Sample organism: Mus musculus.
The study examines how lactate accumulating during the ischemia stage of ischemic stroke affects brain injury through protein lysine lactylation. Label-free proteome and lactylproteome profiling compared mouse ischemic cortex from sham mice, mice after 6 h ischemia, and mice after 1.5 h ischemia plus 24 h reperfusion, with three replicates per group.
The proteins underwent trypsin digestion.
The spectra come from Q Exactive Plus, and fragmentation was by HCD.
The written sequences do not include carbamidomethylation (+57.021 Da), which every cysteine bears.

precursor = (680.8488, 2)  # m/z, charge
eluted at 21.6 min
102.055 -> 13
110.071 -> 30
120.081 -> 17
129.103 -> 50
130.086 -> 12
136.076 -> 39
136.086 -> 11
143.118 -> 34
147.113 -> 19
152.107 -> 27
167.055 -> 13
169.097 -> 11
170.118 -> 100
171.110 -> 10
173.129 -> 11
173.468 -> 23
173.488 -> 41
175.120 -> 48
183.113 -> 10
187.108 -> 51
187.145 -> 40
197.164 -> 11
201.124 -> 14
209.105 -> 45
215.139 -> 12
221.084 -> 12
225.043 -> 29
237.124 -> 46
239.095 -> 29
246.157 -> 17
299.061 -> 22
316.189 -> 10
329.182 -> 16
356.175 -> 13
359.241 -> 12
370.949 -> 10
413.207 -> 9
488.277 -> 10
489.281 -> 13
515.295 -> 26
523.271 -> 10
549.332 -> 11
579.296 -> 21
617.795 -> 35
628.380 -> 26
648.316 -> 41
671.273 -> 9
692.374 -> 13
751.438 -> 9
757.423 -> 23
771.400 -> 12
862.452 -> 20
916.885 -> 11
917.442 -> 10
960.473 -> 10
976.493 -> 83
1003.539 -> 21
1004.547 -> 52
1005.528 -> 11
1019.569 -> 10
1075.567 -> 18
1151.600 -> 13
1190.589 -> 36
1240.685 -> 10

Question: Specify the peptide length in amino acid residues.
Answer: The peptide has 11 residues.

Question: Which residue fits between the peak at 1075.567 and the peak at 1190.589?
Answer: The spacing of 115.022 matches aspartate (D), whose residue mass is 115.027.

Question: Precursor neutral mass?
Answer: Computed: 1359.683 Da. Method: (m/z − 1.00728) × 2.

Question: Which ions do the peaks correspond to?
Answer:
175.120 → y1
246.157 → y2
359.241 → y3
648.316 → y5
862.452 → y6
976.493 → y7
1075.567 → y8
1190.589 → y9
143.118 → a2
102.055 → E immonium

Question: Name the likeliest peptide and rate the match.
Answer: GLDVNK(+86.04)CEIAR, 90%

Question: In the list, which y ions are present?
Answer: y1, y2, y3, y5, y6, y7, y8 and y9.

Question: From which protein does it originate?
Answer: Coronin-1C (Coro1c, Q9WUM4), residues 324 to 334.

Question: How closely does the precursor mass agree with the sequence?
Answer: We calculate m/z 680.8481, so the error is +1.0 ppm.